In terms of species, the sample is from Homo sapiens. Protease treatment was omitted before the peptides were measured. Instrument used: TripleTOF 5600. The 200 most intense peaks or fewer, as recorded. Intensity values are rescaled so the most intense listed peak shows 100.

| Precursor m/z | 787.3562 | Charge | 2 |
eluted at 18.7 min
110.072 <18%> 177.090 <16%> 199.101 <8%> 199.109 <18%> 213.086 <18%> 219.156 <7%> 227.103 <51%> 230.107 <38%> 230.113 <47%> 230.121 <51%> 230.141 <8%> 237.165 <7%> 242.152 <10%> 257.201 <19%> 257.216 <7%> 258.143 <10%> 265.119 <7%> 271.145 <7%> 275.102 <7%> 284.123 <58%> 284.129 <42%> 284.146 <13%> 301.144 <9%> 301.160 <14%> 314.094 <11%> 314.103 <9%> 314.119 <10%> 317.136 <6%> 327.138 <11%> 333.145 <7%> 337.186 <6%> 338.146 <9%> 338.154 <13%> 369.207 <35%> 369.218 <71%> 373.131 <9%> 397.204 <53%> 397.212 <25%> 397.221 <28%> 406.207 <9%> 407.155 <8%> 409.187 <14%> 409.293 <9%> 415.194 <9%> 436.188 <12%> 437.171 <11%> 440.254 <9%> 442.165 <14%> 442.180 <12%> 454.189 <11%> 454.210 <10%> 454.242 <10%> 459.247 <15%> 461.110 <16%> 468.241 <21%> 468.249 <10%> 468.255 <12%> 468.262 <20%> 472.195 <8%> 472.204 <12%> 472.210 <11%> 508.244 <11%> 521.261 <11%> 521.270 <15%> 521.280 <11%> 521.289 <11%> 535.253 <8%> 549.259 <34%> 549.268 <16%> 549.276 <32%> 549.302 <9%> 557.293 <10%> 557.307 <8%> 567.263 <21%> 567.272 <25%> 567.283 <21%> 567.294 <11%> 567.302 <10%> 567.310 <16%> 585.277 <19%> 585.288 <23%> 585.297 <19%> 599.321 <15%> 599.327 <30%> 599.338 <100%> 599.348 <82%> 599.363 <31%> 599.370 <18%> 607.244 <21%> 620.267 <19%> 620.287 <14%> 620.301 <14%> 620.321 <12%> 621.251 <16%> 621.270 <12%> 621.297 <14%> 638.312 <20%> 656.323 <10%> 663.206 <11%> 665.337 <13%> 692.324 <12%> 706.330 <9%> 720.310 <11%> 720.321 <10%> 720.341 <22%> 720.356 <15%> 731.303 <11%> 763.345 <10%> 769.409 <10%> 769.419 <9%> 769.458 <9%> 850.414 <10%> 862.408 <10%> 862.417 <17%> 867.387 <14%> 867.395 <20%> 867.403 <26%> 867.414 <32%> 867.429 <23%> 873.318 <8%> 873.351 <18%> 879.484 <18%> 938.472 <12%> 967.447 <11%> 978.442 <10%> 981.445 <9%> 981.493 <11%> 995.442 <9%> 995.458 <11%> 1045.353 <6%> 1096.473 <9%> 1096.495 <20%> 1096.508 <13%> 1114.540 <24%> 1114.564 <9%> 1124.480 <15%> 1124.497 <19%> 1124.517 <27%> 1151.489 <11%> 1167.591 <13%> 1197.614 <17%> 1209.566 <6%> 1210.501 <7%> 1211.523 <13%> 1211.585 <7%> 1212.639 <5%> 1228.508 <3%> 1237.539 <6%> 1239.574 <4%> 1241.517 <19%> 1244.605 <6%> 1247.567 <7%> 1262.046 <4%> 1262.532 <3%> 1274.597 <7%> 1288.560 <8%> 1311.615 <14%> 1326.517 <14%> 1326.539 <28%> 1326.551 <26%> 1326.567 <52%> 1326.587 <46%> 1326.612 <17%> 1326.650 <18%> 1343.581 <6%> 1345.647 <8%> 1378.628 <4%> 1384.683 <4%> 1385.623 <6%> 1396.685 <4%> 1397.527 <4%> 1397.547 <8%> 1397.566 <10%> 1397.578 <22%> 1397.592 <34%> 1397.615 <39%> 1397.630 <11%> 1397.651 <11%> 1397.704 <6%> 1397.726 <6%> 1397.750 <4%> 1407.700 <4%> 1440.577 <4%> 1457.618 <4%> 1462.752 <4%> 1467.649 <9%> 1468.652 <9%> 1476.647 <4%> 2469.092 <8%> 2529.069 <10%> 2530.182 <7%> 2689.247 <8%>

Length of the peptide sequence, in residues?
Residues: 14.

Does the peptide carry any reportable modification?
No.

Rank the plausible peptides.
1. DDTQFVRFDSDAAS (probable)

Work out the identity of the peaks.
ion	m/z
y2	177.090
y3-H2O	230.113
b3-H2O	314.103
b4-H2O	442.165
y10-NH3++	549.259
b5	607.244
b6	706.330
b7	862.417
y9	967.447
y10-H2O	1096.508
y10	1114.540
b9	1124.497
b10	1211.523
b11	1326.567
y12-NH3	1326.587
y12	1343.581
b12	1397.592
b13	1468.652

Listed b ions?
b5, b6, b7, b9, b10, b11, b12 and b13.

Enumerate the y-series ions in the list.
y2, y9, y10 and y12.

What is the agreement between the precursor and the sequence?
We calculate m/z 787.3419, so the error is +18.2 ppm.